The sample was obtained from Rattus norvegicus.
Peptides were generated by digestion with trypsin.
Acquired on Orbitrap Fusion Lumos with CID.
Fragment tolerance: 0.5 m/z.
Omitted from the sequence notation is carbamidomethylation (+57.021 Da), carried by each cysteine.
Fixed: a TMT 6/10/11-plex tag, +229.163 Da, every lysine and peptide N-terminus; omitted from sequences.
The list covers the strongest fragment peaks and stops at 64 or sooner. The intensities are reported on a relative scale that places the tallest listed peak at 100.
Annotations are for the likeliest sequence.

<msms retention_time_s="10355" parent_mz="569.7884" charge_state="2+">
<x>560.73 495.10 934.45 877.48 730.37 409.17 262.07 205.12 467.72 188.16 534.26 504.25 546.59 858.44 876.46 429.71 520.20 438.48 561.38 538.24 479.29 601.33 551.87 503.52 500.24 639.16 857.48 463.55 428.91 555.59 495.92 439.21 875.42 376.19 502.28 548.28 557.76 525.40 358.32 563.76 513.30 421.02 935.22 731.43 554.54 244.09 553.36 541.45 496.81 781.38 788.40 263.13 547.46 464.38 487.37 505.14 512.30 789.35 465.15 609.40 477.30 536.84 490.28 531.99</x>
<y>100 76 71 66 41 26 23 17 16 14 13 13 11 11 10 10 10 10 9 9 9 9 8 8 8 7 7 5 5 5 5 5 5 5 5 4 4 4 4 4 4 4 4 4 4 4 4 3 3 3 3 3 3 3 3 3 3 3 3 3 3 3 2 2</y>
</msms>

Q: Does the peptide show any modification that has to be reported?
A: None to report.

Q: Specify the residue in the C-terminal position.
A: Tryptophan (W)

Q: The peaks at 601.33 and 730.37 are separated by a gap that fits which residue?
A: Delta = 129.04; match: glutamate (E) (residue mass 129.04).

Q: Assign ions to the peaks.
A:
- y1, 205.12
- y2, 262.07
- y3, 409.17
- y4, 538.24
- y7, 781.38
- b1, 358.32
- b3, 500.24
- b4, 601.33
- b5, 730.37
- b6, 877.48
- b7, 934.45
- y2-H2O, 244.09
- y4-H2O, 520.20
- precursor-H2O++, 560.73
- b5 isotope, 731.43

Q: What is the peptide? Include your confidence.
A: QAATEFGW
Confidence: confident

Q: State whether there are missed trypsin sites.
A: None were missed.

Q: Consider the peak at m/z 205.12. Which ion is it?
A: m/z: 205.12 | Ion: y1 | Description: the last residue (W), charge 1+

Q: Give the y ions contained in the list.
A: y1, y2, y3, y4 and y7.